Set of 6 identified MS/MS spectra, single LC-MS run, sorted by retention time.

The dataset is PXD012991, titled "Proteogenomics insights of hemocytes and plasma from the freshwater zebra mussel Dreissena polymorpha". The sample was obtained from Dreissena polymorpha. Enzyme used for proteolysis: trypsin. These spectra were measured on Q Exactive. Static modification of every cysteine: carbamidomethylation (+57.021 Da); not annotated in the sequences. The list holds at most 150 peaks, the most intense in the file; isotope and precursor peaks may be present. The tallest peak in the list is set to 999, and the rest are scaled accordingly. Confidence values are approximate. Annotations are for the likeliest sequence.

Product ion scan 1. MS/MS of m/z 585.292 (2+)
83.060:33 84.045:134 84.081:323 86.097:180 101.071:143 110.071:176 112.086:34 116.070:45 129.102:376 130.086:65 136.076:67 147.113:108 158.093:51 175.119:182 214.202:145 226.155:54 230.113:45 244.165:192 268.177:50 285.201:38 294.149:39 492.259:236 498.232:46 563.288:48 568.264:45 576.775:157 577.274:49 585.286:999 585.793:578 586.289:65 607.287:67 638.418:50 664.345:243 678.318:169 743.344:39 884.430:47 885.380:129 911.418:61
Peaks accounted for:
* 175.12 = y1
* 492.26 = y4
* 607.29 = y5
* 885.38 = y7
* 285.20 = b2
* 563.29 = b4
* 678.32 = b5
* 498.23 = b8++
* 158.09 = y1-NH3
* 268.18 = b2-NH3
* 576.78 = precursor-NH3++
* 585.29 = precursor++
* 84.08 = imm. K-NH3
* 112.09 = imm. R-NH3
* 136.08 = imm. Y
* 577.27 = precursor-NH3++ isotope
* 585.79 = precursor++ isotope
* 586.29 = precursor++ 2nd isotope
Plausible peptides:
#1 KRYDDVMSR: almost certain
Elemental formula: C48H80N16O16S | Explained intensity: 60% | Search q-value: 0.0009 | Neutral mass: 1168.569 Da | Stretches of unproven order: K1-R2, Y3-D4, V6-S8

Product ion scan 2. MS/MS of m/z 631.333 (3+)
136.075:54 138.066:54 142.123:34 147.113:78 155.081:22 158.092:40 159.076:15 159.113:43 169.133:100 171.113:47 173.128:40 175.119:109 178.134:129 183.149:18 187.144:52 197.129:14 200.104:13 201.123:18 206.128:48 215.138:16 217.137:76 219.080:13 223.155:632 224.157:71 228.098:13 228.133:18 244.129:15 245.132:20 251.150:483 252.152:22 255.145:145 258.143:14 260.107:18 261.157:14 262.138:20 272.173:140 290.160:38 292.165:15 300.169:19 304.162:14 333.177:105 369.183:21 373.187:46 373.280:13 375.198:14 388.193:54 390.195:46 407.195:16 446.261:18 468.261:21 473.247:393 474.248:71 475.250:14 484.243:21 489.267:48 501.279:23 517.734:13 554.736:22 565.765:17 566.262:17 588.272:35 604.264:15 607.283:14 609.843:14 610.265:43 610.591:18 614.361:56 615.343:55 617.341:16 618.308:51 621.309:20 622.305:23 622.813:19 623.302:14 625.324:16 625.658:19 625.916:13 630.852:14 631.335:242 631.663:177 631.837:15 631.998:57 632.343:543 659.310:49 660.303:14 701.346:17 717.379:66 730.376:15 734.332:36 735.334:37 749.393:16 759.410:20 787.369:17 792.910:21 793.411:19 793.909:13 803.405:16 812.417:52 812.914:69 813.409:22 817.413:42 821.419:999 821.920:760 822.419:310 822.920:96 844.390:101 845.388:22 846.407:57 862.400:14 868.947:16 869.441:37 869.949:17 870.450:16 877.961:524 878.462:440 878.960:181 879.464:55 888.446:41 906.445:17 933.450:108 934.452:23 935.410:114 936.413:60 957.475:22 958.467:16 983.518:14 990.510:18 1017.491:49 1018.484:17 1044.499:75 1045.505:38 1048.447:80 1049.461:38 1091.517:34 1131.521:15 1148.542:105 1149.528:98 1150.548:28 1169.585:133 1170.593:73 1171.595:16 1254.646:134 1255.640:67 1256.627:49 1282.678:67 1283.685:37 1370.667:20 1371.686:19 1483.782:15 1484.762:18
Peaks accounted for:
* 175.12 = y1
* 272.17 = y2
* 473.25 = y4
* 588.27 = y5
* 659.31 = y6
* 787.37 = y7
* 844.39 = y8
* 957.48 = y9
* 1044.50 = y10
* 1254.65 = y12
* 749.39 = y14++
* 792.91 = y15++
* 821.42 = y16++
* 877.96 = y17++
* 251.15 = b2
* 468.26 = b9++
* 617.34 = b12++
* 158.09 = y1-NH3
* 255.15 = y2-NH3
* 812.42 = y16-H2O++
* 869.44 = y17-NH3++
* 290.16 = b3-H2O
* 621.31 = b6-NH3
* 717.38 = b7-H2O
* 223.16 = a2
* 625.32 = precursor-H2O+++
* 173.13 = internal-IS-CO
* 200.10 = internal-QA
* 201.12 = internal-IS
* 258.14 = internal-LGS
* 388.19 = internal-GSSR
* 224.16 = a2 isotope
* 252.15 = b2 isotope
* 474.25 = y4 isotope
* 475.25 = y4 2nd isotope
* 625.66 = precursor-H2O+++ isotope
* 793.41 = y15++ isotope
* 793.91 = y15++ 2nd isotope
* 812.91 = y16-H2O++ isotope
* 813.41 = y16-H2O++ 2nd isotope
* 821.92 = y16++ isotope
* 822.42 = y16++ 2nd isotope
* 822.92 = y16++ 3rd isotope
* 845.39 = y8 isotope
* 869.95 = y17-NH3++ isotope
* 870.45 = y17-NH3++ 2nd isotope
* 878.46 = y17++ isotope
* 878.96 = y17++ 2nd isotope
* 879.46 = y17++ 3rd isotope
* 1045.51 = y10 isotope
* 1255.64 = y12 isotope
Plausible peptides:
#1 HLGSSRPISLGQADSNPR: highly likely
Elemental formula: C78H130N28O27 | Explained intensity: 60% | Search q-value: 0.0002 | Protein match: protein kinase C (DPMN_096446, A0A9D4L9S1) | Position in protein: 112-129 | Neutral mass: 1890.977 Da | Stretches of unproven order: S5-R6, P7-I8, S15-N16
Likely co-fragmented peptide: IGGTSEVEVNEK/2 at m/z 631.32, with y1 147.11, b2 171.11, b3 228.13, y4 489.27, y5 618.31, y8 933.45, y10 1091.52, y11 1148.54

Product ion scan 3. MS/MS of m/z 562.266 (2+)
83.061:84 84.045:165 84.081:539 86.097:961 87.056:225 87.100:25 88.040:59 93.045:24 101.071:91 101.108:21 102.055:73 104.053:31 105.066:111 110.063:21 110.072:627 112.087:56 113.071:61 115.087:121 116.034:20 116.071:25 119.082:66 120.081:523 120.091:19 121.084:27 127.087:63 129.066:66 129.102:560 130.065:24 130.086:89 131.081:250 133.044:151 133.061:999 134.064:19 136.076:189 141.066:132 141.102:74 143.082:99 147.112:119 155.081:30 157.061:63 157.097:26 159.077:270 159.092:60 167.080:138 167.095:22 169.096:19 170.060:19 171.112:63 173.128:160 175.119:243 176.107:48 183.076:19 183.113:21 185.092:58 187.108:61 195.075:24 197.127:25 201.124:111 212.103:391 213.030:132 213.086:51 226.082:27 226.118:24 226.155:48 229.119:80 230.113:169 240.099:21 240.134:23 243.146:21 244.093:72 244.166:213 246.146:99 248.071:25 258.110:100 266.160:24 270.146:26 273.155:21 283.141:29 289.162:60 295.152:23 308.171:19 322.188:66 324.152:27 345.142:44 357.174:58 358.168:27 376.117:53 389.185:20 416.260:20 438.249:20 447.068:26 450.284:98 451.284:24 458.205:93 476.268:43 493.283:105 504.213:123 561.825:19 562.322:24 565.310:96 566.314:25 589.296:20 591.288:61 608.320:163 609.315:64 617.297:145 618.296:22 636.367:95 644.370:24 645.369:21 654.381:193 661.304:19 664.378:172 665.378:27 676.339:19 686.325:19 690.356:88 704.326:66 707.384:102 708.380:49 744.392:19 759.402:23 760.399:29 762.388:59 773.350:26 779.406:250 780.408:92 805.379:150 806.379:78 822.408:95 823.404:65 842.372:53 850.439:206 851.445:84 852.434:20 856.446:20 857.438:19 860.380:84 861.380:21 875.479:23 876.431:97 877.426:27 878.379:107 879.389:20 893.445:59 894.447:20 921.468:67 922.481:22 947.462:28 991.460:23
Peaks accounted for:
* 133.06 = y1
* 246.15 = y2
* 389.19 = b3
* 504.21 = b4
* 617.30 = b5
* 704.33 = b6
* 116.03 = y1-NH3
* 229.12 = y2-NH3
* 686.33 = b6-H2O
* 773.35 = b7-H2O
* 860.38 = b8-H2O
* 101.11 = a1
* 376.12 = internal-MED
* 84.05 = imm. E-H2O
* 84.08 = imm. K-NH3
* 86.10 = imm. L/I
* 87.06 = imm. N
* 88.04 = imm. D
* 102.06 = imm. E
* 104.05 = imm. M
* 87.10 = imm. L/I isotope
* 134.06 = y1 isotope
* 618.30 = b5 isotope
* 861.38 = b8-H2O isotope
Plausible peptides:
#1 KMEDISSSLN: almost certain
Elemental formula: C45H78N12O19S | Explained intensity: 27% | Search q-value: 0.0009 | Protein match: Dolichyl-diphosphooligosaccharide--protein glycosyltransferase subunit 1 (DPMN_005286, A0A9D4MRV9) | Position in protein: 597-606 | Neutral mass: 1122.517 Da | Stretches of unproven order: K1-E3

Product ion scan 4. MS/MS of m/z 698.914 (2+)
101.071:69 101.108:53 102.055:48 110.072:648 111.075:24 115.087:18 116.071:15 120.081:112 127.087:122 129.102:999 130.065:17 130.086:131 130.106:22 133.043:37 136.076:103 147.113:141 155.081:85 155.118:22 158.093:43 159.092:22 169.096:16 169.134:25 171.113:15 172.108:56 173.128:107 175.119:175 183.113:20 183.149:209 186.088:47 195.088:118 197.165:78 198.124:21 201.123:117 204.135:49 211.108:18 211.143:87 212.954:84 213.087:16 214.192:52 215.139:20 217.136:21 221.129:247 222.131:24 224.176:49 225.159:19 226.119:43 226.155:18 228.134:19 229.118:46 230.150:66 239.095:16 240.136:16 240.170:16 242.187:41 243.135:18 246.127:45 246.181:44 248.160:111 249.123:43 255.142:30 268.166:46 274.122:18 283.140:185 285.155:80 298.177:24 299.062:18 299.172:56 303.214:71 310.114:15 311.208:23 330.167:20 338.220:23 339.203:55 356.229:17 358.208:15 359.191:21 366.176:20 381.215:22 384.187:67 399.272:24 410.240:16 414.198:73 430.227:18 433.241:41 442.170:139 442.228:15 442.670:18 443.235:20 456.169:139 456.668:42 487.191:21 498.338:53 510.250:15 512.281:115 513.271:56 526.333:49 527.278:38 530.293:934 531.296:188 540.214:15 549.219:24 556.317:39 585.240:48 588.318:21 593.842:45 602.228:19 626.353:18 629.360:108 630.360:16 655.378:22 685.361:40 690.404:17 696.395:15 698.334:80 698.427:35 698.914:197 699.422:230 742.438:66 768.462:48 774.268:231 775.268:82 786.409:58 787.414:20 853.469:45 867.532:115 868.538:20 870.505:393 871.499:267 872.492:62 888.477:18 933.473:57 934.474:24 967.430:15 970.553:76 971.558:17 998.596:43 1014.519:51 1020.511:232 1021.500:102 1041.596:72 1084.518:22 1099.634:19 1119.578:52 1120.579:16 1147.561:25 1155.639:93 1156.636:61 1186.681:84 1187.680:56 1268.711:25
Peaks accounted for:
* 147.11 = y1
* 248.16 = y2
* 433.24 = y4
* 530.29 = y5
* 629.36 = y6
* 742.44 = y7
* 970.55 = y9
* 1041.60 = y10
* 1155.64 = y11
* 1268.71 = y12
* 242.19 = b2
* 356.23 = b3
* 526.33 = b5
* 655.38 = b6
* 768.46 = b7
* 867.53 = b8
* 129.10 = y1-H2O
* 130.09 = y1-NH3
* 230.15 = y2-H2O
* 358.21 = y3-H2O
* 359.19 = y3-NH3
* 512.28 = y5-H2O
* 513.27 = y5-NH3
* 853.47 = y8-H2O
* 626.35 = y12-NH3++
* 224.18 = b2-H2O
* 225.16 = b2-NH3
* 338.22 = b3-H2O
* 339.20 = b3-NH3
* 410.24 = b4-NH3
* 101.11 = a1
* 214.19 = a2
* 498.34 = a5
* 690.40 = precursor-NH3++
* 698.91 = precursor++
* 283.14 = internal-PGQ
* 285.16 = internal-NAV
* 299.17 = internal-INA
* 384.19 = internal-PGQT
* 414.20 = internal-NAVE
* 101.07 = imm. Q
* 102.06 = imm. E
* 130.11 = y1-H2O isotope
* 531.30 = y5 isotope
* 630.36 = y6 isotope
* 868.54 = b8 isotope
* 971.56 = y9 isotope
* 1156.64 = y11 isotope
Plausible peptides:
#1 KINAVELVPGQTK: almost certain
Elemental formula: C62H109N17O19 | Explained intensity: 43% | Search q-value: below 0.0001 | Protein match: Transglutaminase-like domain-containing protein (DPMN_092278, A0A9D4L232) | Position in protein: 616-628 | Neutral mass: 1395.813 Da | Stretches of unproven order: G10-Q11

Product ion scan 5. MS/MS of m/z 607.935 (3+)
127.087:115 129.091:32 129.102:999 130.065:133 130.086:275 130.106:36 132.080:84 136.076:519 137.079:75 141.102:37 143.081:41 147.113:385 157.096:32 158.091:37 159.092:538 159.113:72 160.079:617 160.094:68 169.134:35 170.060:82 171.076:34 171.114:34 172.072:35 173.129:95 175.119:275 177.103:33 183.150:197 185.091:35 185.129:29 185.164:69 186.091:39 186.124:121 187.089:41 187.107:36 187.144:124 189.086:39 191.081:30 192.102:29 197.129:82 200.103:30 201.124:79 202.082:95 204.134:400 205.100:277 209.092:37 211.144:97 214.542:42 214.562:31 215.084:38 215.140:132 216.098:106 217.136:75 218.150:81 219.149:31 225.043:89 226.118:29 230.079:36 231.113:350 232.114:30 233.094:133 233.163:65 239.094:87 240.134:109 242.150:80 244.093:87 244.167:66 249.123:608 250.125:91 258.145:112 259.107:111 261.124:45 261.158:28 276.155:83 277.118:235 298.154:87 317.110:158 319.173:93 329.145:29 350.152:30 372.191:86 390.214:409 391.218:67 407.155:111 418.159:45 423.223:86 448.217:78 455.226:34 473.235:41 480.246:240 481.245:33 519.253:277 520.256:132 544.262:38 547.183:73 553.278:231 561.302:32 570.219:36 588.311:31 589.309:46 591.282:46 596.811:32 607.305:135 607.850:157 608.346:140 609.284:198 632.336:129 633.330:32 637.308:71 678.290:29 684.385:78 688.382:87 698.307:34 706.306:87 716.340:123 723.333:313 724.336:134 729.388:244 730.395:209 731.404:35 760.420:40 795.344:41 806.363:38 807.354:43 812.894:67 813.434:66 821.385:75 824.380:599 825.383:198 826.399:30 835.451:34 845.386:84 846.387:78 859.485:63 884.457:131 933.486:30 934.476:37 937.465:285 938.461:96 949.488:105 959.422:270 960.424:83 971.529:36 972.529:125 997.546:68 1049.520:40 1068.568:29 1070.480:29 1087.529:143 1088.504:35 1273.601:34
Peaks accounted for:
* 147.11 = y1
* 204.13 = y2
* 390.21 = y3
* 553.28 = y4
* 716.34 = y5
* 845.39 = y6
* 959.42 = y7
* 1087.53 = y8
* 544.26 = y8++
* 1273.60 = y9
* 637.31 = y9++
* 795.34 = y12++
* 233.09 = b2
* 129.10 = y1-H2O
* 130.09 = y1-NH3
* 186.12 = y2-H2O
* 187.11 = y2-NH3
* 1070.48 = y8-NH3
* 215.08 = b2-H2O
* 205.10 = a2
* 317.11 = internal-SND
* 407.16 = internal-NEY
* 418.16 = internal-TSND
* 570.22 = internal-NEYY
* 136.08 = imm. Y
* 159.09 = imm. W
* 130.11 = y1-H2O isotope
* 137.08 = imm. Y isotope
* 160.09 = imm. W isotope
* 391.22 = y3 isotope
* 846.39 = y6 isotope
* 960.42 = y7 isotope
Plausible peptides:
#1 MTSNDWKNEYYWGK: almost certain
Elemental formula: C83H112N20O25S | Explained intensity: 34% | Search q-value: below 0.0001 | Protein match: Alpha-2-macroglobulin (DPMN_107739, A0A9D4K7I7) | Position in protein: 413-426 | Neutral mass: 1820.783 Da | Stretches of unproven order: M1-T2, S3-D5
Likely co-fragmented peptide: NGPSTWKDGFPIAEGSR/3 at m/z 606.96, with b2 172.07, y1 175.12, y3 319.17, y4 448.22, y5 519.25, y6 632.34, y7 729.39

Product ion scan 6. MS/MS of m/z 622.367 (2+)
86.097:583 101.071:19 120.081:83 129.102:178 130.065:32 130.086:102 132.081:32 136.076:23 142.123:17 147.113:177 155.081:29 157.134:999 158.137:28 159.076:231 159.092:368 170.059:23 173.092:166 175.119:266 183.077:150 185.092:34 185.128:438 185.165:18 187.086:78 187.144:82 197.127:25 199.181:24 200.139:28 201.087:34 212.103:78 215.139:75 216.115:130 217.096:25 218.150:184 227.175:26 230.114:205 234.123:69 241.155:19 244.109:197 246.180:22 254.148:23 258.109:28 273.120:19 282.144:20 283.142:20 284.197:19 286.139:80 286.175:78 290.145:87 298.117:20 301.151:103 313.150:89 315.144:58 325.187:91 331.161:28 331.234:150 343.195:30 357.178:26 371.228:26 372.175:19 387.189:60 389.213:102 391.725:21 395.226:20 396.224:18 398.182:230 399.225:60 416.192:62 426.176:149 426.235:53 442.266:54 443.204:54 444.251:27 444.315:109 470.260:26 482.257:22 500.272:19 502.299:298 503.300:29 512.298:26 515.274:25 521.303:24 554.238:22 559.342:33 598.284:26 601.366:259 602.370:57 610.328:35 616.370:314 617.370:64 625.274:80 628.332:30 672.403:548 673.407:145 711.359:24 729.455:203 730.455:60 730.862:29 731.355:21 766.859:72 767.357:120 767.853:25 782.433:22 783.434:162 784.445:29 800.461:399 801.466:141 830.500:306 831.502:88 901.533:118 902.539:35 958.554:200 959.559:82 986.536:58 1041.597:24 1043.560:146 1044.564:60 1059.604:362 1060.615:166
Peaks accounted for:
* 147.11 = y1
* 218.15 = y2
* 331.23 = y3
* 444.32 = y4
* 559.34 = y5
* 616.37 = y6
* 729.46 = y7
* 830.50 = y8
* 901.53 = y9
* 958.55 = y10
* 1059.60 = y11
* 185.13 = b2
* 286.18 = b3
* 343.20 = b4
* 515.27 = b6
* 129.10 = y1-H2O
* 130.09 = y1-NH3
* 200.14 = y2-H2O
* 442.27 = y9-H2O++
* 1041.60 = y11-H2O
* 521.30 = y11-H2O++
* 325.19 = b4-H2O
* 396.22 = b5-H2O
* 157.13 = a2
* 155.08 = internal-AT-H2O
* 159.08 = internal-TG
* 173.09 = internal-AT
* 187.14 = internal-IT-CO
* 197.13 = internal-IT-H2O
* 199.18 = internal-II-CO
* 212.10 = internal-TGA-H2O
* 215.14 = internal-IT
* 227.18 = internal-II
* 230.11 = internal-TGA
* 286.14 = internal-LGD
* 331.16 = internal-TGAT
* 387.19 = internal-TLGD
* 399.23 = internal-LGDI
* 86.10 = imm. L/I
* 158.14 = a2 isotope
* 617.37 = y6 isotope
* 730.46 = y7 isotope
* 831.50 = y8 isotope
* 902.54 = y9 isotope
* 959.56 = y10 isotope
* 1060.62 = y11 isotope
Plausible peptides:
#1 AITGATLGDIIAK: almost certain
Elemental formula: C55H98N14O18 | Explained intensity: 53% | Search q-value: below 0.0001 | Protein match: Large ribosomal subunit protein eL24 (DPMN_055315, A0A9D4CQJ4) | Position in protein: 81-93 | Neutral mass: 1242.719 Da | Stretches of unproven order: A1-I2
Likely co-fragmented peptide: EAGWQAVLVDR/2 at m/z 622.32, with y1 175.12, b2 201.09, b3 258.11, y2 290.15, y3 389.21, y4 502.30, y5 601.37, y6 672.40, y7 800.46, y8 986.54, y9 1043.56